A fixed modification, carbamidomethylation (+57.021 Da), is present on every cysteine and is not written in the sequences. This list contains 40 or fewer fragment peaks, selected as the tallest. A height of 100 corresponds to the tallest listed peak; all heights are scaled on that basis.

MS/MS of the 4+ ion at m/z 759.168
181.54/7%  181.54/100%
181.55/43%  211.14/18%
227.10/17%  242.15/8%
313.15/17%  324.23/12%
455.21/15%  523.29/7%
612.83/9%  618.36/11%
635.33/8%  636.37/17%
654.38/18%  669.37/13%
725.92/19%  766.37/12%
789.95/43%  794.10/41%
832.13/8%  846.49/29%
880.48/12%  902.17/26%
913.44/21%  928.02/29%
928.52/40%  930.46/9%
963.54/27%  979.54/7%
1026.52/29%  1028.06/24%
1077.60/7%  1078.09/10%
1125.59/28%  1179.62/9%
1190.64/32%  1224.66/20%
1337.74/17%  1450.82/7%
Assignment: AASTPLLPEVEAYLQLLVVIFMMNSKR - 99%
Modifications: none
Calculated mass: 3032.6443 Da
Matched intensity: 75%
Bonds covered: 15 of 26
From protein: 26S proteasome non-ATPase regulatory subunit 3 (PSMD3, O43242)
Residues: 154-180
Neutral mass: 3032.643 Da
Labelled peaks:
181.54/7%(unknown)  181.54/100%(unknown)
181.55/43%(unknown)  211.14/18%(internal PL)
227.10/17%(internal PE)  242.15/8%(internal LQ)
313.15/17%(b4-H2O+)  324.23/12%(internal PLL)
455.21/15%(internal PEVE)  523.29/7%(b6-H2O+)
612.83/9%(y10++)  618.36/11%(unknown)
635.33/8%(y5+)  636.37/17%(b7-H2O+)
654.38/18%(b7+)  669.37/13%(y11++)
725.92/19%(y12++)  766.37/12%(y6+)
789.95/43%(y13++)  794.10/41%(y20+++)
832.13/8%(unknown)  846.49/29%(y14++)
880.48/12%(b9+)  902.17/26%(unknown)
913.44/21%(y7+)  928.02/29%(y15++)
928.52/40%(y15++ 13C)  930.46/9%(unknown)
963.54/27%(y16++)  979.54/7%(b10+)
1026.52/29%(y8+)  1028.06/24%(y17++)
1077.60/7%(y18++)  1078.09/10%(y18++ 13C)
1125.59/28%(y9+)  1179.62/9%(b12+)
1190.64/32%(y20++)  1224.66/20%(y10+)
1337.74/17%(y11+)  1450.82/7%(y12+)

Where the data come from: Sample source (organism): Homo sapiens. Experimental condition: strain: HCT116; material: cells; genotype: RPN11 biotin-TEV tagged knock-in; treatment: in situ SDA UV crosslinking. Protease for the digest: trypsin. Instrument | Orbitrap Eclipse.